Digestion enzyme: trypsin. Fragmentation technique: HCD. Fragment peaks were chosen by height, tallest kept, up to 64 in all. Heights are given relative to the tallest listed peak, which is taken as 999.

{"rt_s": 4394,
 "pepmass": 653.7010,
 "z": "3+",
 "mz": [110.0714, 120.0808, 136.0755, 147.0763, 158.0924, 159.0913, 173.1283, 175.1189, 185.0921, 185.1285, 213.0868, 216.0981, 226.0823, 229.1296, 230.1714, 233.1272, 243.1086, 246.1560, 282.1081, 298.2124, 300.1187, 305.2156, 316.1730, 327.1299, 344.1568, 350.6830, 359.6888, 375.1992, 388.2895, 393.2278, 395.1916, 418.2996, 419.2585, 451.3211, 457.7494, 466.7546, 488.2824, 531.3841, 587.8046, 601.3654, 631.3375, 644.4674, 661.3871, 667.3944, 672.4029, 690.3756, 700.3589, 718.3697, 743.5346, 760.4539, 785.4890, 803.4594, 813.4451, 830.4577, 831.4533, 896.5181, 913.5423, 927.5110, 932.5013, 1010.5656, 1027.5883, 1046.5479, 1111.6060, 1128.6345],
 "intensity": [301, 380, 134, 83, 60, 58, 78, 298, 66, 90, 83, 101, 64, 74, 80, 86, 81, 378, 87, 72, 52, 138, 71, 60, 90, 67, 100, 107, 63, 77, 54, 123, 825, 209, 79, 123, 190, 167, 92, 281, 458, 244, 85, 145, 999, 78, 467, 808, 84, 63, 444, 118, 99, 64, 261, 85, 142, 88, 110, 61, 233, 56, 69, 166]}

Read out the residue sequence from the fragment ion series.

Charge 3+ and m/z 653.7010 put the neutral mass of the precursor at 1958.081 Da.

y fragments, read from the C-terminus, starting with one water and one proton (19.018):
y1 175.1189: +156.1011 = R
y2 246.1560: +71.0371 = A
y3 375.1992: +129.0432 = E
y4 488.2824: +113.0832 = L/I
y5 601.3654: +113.0830 = L/I
y6 672.4029: +71.0375 = A
y7 785.4890: +113.0861 = L/I
y8 913.5423: +128.0533 = Q
y9 1027.5883: +114.0460 = N
y10 1128.6345: +101.0462 = T
From the last y ion to the whole peptide (MH+): 830.45 = an unresolved gap

Series: b; read from: N-terminus; start: a proton (1.007):
b1 419.2585: +418.2512 = N with the terminal +304.21
b3 631.3375: +212.0790 = a mass that would fit D + P
b4 718.3697: +87.0322 = S
b5 831.4533: +113.0836 = L/I
b6 932.5013: +101.0480 = T
b7 1046.5479: +114.0466 = N

Combined: [TMTpro]-N{212.0790}SLTNQLALLEAR. These steps give only the mass of each gap. L is written for L/I.

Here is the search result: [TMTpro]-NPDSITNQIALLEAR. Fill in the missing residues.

PD accounts for the 212.0790 gap (calc. 212.080).
Total: 1958.076 Da calculated, 1958.081 Da from the precursor.

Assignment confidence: very strong
Marked peaks:
m/z 175.12: y1
m/z 246.16: y2
m/z 375.20: y3
m/z 488.28: y4
m/z 601.37: y5
m/z 672.40: y6
m/z 785.49: y7
m/z 913.54: y8
m/z 1027.59: y9
m/z 1128.63: y10
m/z 419.26: b1
m/z 631.34: b3
m/z 718.37: b4
m/z 831.45: b5
m/z 932.50: b6
m/z 1046.55: b7
m/z 158.09: y1-NH3
m/z 229.13: y2-NH3
m/z 896.52: y8-NH3
m/z 1010.57: y9-NH3
m/z 1111.61: y10-NH3
m/z 700.36: b4-H2O
m/z 813.45: b5-H2O
m/z 690.38: a4
m/z 803.46: a5
m/z 185.09: internal-PD-CO
m/z 185.13: internal-IA
m/z 213.09: internal-PD
m/z 216.10: internal-TN
m/z 243.11: internal-NQ
m/z 282.11: internal-PDS-H2O
m/z 298.21: internal-IAL
m/z 300.12: internal-PDS
m/z 344.16: internal-TNQ
m/z 305.22: intact tag
Apparently also in the isolation window: [TMTpro]-LLIVSTTPYSEK[TMTpro] [z=3] - y1 451.32, b2 531.38, b3 644.47, y3 667.39, b4 743.53, y4 830.46, y5 927.51